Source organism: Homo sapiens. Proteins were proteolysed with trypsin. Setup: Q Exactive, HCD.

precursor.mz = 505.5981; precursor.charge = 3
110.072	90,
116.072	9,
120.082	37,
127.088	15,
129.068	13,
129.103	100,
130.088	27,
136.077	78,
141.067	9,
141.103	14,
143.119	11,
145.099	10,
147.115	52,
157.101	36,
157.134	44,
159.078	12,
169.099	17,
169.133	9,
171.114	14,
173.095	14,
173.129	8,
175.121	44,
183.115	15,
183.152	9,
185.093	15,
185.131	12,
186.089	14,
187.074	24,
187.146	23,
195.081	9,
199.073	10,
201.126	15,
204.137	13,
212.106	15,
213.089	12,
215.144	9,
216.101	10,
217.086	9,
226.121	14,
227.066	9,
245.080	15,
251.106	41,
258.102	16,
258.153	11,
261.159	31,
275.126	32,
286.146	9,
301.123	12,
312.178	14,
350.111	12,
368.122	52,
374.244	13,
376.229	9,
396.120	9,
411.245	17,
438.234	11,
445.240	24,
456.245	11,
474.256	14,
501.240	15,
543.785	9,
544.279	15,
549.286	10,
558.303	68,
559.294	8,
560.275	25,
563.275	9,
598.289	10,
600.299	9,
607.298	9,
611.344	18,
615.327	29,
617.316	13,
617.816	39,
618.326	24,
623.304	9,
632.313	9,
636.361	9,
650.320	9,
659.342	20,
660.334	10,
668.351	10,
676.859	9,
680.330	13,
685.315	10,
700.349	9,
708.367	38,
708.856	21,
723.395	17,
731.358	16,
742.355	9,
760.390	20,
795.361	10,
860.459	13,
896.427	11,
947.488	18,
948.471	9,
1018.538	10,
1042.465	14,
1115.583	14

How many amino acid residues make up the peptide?
Peptide length = 14 residues.

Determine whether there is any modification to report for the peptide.
No, nothing to report.

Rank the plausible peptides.
VGENPASHSYVLNK (prob. 0.99)

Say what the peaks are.
110.072: Imm-H
129.103: a2
130.088: y1-NH3
136.077: Imm-Y
147.115: y1
261.159: y2
286.146: b3
374.244: y3
474.256: y8++
549.286: y10-H2O++
558.303: y10++
615.327: y11++
636.361: y5
708.367: y13++
723.395: y6
860.459: y7
947.488: y8
1018.538: y9
1042.465: b10
1115.583: y10

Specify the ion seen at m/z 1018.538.
The peak at m/z 1018.538 comes from y9, that is, the last 9 residues (ASHSYVLNK), charge 1+.

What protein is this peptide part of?
Bifunctional methylenetetrahydrofolate dehydrogenase/cyclohydrolase, mitochondrial (MTHFD2, P13995), residues 75 to 88.